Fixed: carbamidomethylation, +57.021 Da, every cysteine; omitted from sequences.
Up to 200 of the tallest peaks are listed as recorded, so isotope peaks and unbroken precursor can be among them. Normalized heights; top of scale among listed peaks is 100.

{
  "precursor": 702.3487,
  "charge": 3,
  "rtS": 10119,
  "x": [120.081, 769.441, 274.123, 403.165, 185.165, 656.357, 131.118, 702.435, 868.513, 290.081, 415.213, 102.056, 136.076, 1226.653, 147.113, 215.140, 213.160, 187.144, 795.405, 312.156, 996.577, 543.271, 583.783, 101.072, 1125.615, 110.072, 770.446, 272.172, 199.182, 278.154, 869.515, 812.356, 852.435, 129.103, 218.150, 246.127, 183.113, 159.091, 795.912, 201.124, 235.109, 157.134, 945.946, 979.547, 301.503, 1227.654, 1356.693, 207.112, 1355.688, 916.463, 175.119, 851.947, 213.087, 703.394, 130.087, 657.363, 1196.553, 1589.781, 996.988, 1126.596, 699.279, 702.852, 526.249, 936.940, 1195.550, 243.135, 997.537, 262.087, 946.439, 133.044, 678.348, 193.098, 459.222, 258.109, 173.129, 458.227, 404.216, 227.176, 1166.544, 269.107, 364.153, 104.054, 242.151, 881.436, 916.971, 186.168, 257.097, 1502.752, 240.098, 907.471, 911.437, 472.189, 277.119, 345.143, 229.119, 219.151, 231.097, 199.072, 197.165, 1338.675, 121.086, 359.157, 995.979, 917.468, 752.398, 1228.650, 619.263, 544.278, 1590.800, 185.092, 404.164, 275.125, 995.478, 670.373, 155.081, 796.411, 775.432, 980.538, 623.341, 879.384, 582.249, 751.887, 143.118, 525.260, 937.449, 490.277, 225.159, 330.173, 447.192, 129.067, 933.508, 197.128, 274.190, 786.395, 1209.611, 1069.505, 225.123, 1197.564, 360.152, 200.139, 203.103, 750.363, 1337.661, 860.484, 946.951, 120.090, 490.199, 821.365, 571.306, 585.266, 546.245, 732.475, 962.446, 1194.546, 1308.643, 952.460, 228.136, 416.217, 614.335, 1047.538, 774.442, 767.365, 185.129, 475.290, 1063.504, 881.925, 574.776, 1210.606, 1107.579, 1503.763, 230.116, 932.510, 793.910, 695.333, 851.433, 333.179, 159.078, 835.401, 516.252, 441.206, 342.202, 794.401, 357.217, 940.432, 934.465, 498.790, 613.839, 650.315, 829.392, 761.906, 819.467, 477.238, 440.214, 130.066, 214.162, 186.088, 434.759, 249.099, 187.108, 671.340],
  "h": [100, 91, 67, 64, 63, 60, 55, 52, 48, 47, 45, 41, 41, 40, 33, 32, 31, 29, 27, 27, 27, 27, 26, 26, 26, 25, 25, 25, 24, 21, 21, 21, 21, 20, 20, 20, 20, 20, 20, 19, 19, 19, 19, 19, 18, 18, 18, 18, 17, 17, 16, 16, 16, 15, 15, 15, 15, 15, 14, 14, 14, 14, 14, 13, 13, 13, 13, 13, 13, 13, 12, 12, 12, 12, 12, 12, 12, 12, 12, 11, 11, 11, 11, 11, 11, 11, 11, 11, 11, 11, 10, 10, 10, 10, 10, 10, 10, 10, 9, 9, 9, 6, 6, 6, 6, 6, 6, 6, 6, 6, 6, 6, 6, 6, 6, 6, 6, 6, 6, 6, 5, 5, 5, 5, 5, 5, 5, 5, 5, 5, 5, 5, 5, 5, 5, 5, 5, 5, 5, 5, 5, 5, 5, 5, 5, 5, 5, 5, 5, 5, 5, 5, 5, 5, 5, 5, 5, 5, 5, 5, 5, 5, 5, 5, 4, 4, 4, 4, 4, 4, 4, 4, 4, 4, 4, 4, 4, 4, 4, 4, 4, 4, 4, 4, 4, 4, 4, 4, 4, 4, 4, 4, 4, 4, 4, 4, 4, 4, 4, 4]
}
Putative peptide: ICELSFETEQVLLQHMK (secure, 99%)
Mods: only the fixed ones
Chemical formula: C92H149N23O29S2
Monoisotopic mass: 2104.0333 Da
Precursor mass error: -4.3 ppm
Explained intensity: 63%
Bonds covered: 15 of 16
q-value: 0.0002
Fragment matches: 147.113 is y1 +K, 278.154 is y2 +M, 415.213 is y3 +H, 543.271 is y4 +Q, 656.357 is y5 +L, 769.441 is y6 +L, 868.513 is y7 +V, 434.759 is y7^2, 996.577 is y8 +Q, 498.790 is y8^2, 1125.615 is y9 +E, 1226.653 is y10 +T, 613.839 is y10^2, 1355.688 is y11 +E, 678.348 is y11^2, 1502.752 is y12 +F, 751.887 is y12^2, 1589.781 is y13 +S, 795.405 is y13^2, 851.947 is y14^2 +L, 916.463 is y15^2 +E, 274.123 is b2 +IC, 403.165 is b3 +E, 516.252 is b4 +L, 750.363 is b6 +SF, 879.384 is b7 +E, 129.103 is y1-H2O, 130.087 is y1-NH3, 525.260 is y4-H2O, 526.249 is y4-NH3, 979.547 is y8-NH3, 490.277 is y8-NH3^2, 1209.611 is y10-NH3, 1338.675 is y11-NH3, 786.395 is y13-H2O^2, 907.471 is y15-H2O^2, 585.266 is b5-H2O, 962.446 is b8-H2O, 246.127 is a2, 173.129 is internal LS-CO, 183.113 is internal LS-H2O, 185.165 is internal VL-CO, 199.182 is internal LL-CO, 200.139 is internal QV-CO, 201.124 is internal LS, 203.103 is internal ET-CO, 207.112 is internal SF-CO, 213.087 is internal ET-H2O, 213.160 is internal VL, 215.140 is internal EL-CO, 225.123 is internal EL-H2O, 227.176 is internal LL, 228.136 is internal QV, 230.116 is internal EQ-CO, 231.097 is internal ET, 235.109 is internal SF, 240.098 is internal EQ-H2O, 242.151 is internal LQ, 243.135 is internal EL, 258.109 is internal EQ, 262.087 is internal CE-CO, 269.107 is internal HM, 277.119 is internal FE, 290.081 is internal CE, 359.157 is internal TEQ, 364.153 is internal SFE, 458.227 is internal TEQV, 477.238 is internal ELSF, 490.199 is internal CELS, 101.072 is immonium Q, 102.056 is immonium E, 104.054 is immonium M, 110.072 is immonium H, 120.081 is immonium F, 133.044 is immonium C(cam), 121.086 is immonium F M+1, 186.168 is internal VL-CO M+1, 214.162 is internal VL M+1, 275.125 is b2 M+1, 416.217 is y3 M+1, 544.278 is y4 M+1, 614.335 is y10^2 M+1, 657.363 is y5 M+1, 770.446 is y6 M+1, 795.912 is y13^2 M+1, 796.411 is y13^2 M+2, 869.515 is y7 M+1, 916.971 is y15^2 M+1, 917.468 is y15^2 M+2, 1210.606 is y10-NH3 M+1, 1227.654 is y10 M+1, 1228.650 is y10 M+2, 1356.693 is y11 M+1, 1503.763 is y12 M+1

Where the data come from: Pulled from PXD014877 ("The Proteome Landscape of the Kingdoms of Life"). Automated in-StageTip (PreOmics iST) lysis, reduction and alkylation at 95 °C, trypsin/LysC digestion; eukaryotic peptides fractionated into 8 high-pH reversed-phase fractions; nanoLC on uPAC micropillar columns, label-free DDA on Q Exactive HF-X. Sample details: organism: Gallus gallus; fraction: high-pH fraction 7. Enzyme: trypsin. Frag. method: HCD.